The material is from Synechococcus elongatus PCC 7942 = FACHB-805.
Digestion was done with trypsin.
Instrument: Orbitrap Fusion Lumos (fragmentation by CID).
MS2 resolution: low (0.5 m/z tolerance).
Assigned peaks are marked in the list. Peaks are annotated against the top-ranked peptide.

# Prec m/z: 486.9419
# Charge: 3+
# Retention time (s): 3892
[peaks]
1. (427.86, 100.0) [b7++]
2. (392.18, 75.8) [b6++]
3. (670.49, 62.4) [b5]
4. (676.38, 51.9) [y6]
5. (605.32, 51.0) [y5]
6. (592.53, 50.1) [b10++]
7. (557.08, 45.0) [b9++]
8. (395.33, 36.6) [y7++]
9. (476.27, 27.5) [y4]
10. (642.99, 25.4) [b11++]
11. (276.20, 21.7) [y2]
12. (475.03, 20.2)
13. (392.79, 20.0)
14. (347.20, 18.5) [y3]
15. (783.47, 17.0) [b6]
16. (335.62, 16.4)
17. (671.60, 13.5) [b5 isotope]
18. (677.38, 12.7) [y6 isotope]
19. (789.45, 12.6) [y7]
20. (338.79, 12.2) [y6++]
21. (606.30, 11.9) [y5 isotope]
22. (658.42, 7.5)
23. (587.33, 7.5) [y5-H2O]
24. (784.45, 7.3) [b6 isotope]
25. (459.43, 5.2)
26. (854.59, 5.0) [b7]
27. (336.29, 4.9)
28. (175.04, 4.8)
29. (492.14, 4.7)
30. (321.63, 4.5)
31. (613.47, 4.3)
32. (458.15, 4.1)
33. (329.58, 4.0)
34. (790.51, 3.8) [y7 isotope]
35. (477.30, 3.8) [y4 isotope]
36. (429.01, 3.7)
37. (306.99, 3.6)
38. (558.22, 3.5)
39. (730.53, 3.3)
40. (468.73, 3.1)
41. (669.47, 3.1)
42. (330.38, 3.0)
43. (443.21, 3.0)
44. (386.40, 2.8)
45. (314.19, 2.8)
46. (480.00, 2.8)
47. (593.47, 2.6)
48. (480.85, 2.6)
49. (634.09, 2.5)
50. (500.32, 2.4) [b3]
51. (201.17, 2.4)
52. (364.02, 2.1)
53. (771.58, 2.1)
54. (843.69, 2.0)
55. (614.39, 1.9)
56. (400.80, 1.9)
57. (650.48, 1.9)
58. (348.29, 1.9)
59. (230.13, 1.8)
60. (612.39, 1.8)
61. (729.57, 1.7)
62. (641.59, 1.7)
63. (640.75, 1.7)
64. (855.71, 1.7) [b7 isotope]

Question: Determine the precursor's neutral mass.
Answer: 1457.804 Da [(m/z − 1.00728) × 3].

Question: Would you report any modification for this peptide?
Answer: Yes, the peptide bears a TMT 6/10/11-plex tag on the N-terminus.

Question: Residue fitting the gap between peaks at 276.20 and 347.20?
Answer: The residue matching the gap of 71.00 is alanine (A), residue mass 71.04.

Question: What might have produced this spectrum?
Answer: [+229.1629]-QAAGIIAEEATR 99%

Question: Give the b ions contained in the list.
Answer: b3, b5, b6, b7, b9, b10 and b11.